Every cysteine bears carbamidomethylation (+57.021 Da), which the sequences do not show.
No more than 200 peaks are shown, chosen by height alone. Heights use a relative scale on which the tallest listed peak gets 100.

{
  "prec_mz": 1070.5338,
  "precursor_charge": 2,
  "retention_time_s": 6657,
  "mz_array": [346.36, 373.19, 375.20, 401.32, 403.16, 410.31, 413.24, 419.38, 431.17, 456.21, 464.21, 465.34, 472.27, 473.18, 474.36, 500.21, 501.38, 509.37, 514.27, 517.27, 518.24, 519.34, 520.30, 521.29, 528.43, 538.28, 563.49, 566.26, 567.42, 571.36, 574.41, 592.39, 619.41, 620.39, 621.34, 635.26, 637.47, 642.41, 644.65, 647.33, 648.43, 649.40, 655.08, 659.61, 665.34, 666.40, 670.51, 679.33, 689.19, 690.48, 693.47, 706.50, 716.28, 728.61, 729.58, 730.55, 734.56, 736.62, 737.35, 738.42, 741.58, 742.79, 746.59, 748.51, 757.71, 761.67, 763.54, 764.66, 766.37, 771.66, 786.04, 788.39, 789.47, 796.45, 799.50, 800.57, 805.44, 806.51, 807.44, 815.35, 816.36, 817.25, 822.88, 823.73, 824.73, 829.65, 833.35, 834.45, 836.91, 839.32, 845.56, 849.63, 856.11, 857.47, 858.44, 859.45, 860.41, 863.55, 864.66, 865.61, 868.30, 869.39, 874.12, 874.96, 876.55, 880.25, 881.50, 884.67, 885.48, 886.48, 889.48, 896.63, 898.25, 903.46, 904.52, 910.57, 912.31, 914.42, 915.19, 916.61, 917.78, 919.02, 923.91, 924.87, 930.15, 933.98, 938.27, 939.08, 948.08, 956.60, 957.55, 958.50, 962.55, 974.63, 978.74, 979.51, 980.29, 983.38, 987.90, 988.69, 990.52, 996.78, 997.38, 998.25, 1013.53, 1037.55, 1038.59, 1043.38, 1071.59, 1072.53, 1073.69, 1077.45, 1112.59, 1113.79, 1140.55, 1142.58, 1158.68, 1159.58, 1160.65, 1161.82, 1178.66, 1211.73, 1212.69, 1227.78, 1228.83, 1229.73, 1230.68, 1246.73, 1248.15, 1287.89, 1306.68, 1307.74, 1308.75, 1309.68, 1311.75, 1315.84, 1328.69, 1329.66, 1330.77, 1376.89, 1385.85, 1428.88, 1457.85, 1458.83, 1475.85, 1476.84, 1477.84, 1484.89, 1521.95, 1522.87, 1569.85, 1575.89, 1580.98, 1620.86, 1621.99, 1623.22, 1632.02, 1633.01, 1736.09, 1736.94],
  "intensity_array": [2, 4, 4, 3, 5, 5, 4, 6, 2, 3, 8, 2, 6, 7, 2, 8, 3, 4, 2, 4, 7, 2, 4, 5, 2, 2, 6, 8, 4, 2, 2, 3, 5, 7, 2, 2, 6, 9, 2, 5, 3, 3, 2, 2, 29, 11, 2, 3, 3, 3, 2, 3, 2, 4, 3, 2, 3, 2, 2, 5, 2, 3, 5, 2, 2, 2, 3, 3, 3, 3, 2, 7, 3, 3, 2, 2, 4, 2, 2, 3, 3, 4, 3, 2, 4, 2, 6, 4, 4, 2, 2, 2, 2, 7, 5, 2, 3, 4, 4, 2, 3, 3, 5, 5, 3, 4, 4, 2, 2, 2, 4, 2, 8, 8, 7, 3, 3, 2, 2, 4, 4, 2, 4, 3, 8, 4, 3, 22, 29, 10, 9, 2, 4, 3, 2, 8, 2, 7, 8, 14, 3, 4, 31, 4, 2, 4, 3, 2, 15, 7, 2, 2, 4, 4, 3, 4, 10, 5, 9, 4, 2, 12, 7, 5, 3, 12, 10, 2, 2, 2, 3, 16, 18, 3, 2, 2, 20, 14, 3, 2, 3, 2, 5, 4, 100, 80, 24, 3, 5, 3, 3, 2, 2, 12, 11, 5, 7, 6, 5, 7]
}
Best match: FDFVGVPAPFTKSQVDSAVE (confidence 99%)
Mods: none
Calculated monoisotopic mass: 2139.0524 Da
Bond coverage: 9 of 19
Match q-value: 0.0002
Organism: Schizosaccharomyces pombe
Order taken from the database: F1-F3, P7-A8, P9-T11, S13-Q14, D16-E20
Ions assigned: 410.31 b3 | 509.37 b4 | 520.30 y5 | 538.28 a5 | 566.26 b5 | 567.42 b5 iso1 | 619.41 y6 | 647.33 b6-H2O | 665.34 b6 | 666.40 b6 iso1 | 805.44 a8 | 962.55 y9 | 997.38 y19^2+ or b19^2+ | 1160.65 b11-H2O | 1161.82 b11-H2O iso1 | 1178.66 b11 | 1306.68 b12 | 1307.74 y12 | 1475.85 y14 | 1476.84 y14 iso1 | 1521.95 b14 | 1522.87 b14 iso1 | 1620.86 b15 | 1621.99 b15 iso1

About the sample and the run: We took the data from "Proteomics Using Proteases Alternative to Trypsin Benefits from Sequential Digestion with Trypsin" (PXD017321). Origin (species): Schizosaccharomyces pombe OY26. Conditions of this sample: strain: oy26; material: whole cell lysate; extract: in-gel digest with GluC. Proteins were subjected to digestion with Glu-C. Measured on LTQ Orbitrap Elite (CID). Fragment tolerance: 0.5 m/z.